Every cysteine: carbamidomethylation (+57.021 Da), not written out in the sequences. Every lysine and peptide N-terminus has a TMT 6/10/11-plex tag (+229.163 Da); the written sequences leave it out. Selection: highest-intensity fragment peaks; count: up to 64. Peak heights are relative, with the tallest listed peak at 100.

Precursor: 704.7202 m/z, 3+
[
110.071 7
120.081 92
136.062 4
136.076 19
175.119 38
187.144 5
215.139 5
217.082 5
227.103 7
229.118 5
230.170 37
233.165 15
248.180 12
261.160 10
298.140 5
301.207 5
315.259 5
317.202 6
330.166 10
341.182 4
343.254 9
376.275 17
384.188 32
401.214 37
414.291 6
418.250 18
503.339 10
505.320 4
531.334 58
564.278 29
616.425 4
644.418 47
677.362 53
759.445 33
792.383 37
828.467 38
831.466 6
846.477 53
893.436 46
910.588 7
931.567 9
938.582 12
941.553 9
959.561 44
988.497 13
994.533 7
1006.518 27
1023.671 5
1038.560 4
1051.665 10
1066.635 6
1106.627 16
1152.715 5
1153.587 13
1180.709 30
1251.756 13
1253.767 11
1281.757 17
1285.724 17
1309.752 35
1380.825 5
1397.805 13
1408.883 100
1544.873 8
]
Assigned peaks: 120.081 (Imm-F); 531.334 (b3); 677.362 (y5); 846.477 (b6); 644.418 (b4); 893.436 (y7); 959.561 (b7); 828.467 (b6-H2O); 175.119 (y1); 401.214 (y3); 792.383 (y6); 230.170 (intact tag); 759.445 (b5); 384.188 (y3-NH3); 564.278 (y4); 1006.518 (y8); 136.076 (Imm-Y); 418.250 (b2); 1106.627 (b8); 233.165 (internal-LF-CO); 1153.587 (y9); 261.160 (internal-LF); 330.166 (internal-LTD); 503.339 (a3); 941.553 (b7-H2O); 931.567 (a7); 227.103 (internal-PE); 317.202 (b1); 215.139 (internal-TL); 187.144 (internal-TL-CO); 229.118 (internal-IN(+0.98)); 217.082 (internal-TD); 616.425 (a4)
Ranked matches:
1. STLIN(+0.98)SLFLTDLYPER (confidence 0.99)
From protein: Septin-2 (SEPTIN2, Q15019)
Protein positions: 51-66
Order not shown by the fragments: P14-E15

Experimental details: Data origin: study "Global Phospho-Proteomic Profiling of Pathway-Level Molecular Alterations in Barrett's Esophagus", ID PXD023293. Organism(s): Homo sapiens. The sample: material: esophageal biopsy; multiplexed: Barrett's esophagus, paired adjacent normal and non-Barrett's control biopsies. The enzyme used for digestion was trypsin. Which instrument? Q Exactive HF-X. Note that fragments of known charge are reported as if singly charged.